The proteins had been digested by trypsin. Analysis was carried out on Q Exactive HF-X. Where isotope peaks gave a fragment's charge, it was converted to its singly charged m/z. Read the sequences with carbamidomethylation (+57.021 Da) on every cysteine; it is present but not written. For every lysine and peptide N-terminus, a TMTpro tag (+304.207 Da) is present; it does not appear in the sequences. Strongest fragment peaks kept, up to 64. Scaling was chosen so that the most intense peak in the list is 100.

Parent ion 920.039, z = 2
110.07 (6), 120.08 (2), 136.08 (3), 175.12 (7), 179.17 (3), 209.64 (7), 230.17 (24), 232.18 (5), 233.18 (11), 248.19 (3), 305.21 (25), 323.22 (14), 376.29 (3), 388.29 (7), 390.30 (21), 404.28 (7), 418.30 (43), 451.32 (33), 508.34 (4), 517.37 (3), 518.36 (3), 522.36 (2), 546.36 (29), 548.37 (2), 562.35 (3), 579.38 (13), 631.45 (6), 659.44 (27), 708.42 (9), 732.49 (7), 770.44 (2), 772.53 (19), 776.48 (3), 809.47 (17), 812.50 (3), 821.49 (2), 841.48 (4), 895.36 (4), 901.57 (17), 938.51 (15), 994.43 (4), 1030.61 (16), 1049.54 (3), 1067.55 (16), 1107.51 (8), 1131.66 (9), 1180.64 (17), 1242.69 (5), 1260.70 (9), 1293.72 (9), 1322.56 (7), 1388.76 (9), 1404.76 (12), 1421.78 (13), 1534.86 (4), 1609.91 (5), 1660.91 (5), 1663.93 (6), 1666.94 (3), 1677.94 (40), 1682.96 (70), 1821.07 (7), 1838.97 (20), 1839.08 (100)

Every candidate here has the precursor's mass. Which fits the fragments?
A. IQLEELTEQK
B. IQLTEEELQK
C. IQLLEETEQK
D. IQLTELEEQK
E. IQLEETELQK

Candidate C. Matching b and y ions: 14 for A, 11 for B, 18 for C, 12 for D and 11 for E.

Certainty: confident
Assignments:
tag ion: 305.21
a1: 390.30
b1: 418.30
y1: 451.32
a2: 518.36
b2: 546.36
y2-NH3: 562.35
y2: 579.38
a3: 631.45
b3: 659.44
y3: 708.42
b4: 772.53
y4: 809.47
b5: 901.57
y5: 938.51
b6: 1030.61
y6-H2O: 1049.54
y6: 1067.55
b7: 1131.66
y7: 1180.64
b8-H2O: 1242.69
b8: 1260.70
y8: 1293.72
b9: 1388.76
y9-NH3: 1404.76
y9: 1421.78
precursor: 1839.08